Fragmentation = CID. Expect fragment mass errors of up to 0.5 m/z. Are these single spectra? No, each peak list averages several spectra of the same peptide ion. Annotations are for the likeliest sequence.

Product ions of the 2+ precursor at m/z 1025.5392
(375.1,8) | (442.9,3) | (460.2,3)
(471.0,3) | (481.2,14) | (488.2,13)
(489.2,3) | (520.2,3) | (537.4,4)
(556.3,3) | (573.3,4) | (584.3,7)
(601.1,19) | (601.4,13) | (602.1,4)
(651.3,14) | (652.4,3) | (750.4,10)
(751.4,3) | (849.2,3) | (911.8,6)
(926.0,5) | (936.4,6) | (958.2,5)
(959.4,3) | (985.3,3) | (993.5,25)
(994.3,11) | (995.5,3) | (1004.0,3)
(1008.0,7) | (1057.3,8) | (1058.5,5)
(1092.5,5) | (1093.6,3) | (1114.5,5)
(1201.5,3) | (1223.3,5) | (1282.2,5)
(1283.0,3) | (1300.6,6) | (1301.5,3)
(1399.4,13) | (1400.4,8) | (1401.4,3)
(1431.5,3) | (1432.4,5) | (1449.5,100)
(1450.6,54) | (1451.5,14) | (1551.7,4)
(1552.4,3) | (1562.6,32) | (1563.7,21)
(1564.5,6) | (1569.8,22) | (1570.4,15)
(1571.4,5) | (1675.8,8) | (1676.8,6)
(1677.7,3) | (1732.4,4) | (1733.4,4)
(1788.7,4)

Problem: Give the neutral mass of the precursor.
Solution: The calculation (m/z − 1.00728) × 2 returns 2049.064 Da.

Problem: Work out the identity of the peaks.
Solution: 375.1 b3; 460.2 a4; 481.2 y4; 488.2 b4; 489.2 b4 M+1; 573.3 a5; 584.3 b5-NH3; 601.1 b5; 651.3 y6; 652.4 y6 M+1; 750.4 y7; 751.4 y7 M+1; 936.4 y9; 993.5 y10; 1092.5 y11; 1093.6 y11 M+1; 1114.5 b10; 1201.5 b11; 1300.6 b12; 1301.5 b12 M+1; 1449.5 y14; 1450.6 y14 M+1; 1551.7 b15-H2O; 1562.6 y15; 1563.7 y15 M+1; 1569.8 b15; 1675.8 y16; 1676.8 y16 M+1

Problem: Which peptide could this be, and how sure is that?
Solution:
1) NM[+15.9949]IILPEMVGSVVGIYNGK, very high

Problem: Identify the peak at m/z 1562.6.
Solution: At m/z 1562.6 the ion is y15, which denotes the last 15 residues (LPEMVGSVVGIYNGK), charge 1+.

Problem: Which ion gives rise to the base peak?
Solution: The peak at m/z 1449.5 is the ion y14, which here means the last 14 residues (PEMVGSVVGIYNGK), charge 1+.

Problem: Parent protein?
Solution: Small ribosomal subunit protein uS19A (rps1501, O94715), residues 90 to 108 (not unique: other genes encoding it, 1).

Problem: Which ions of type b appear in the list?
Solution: b3, b4, b5, b10, b11, b12 and b15.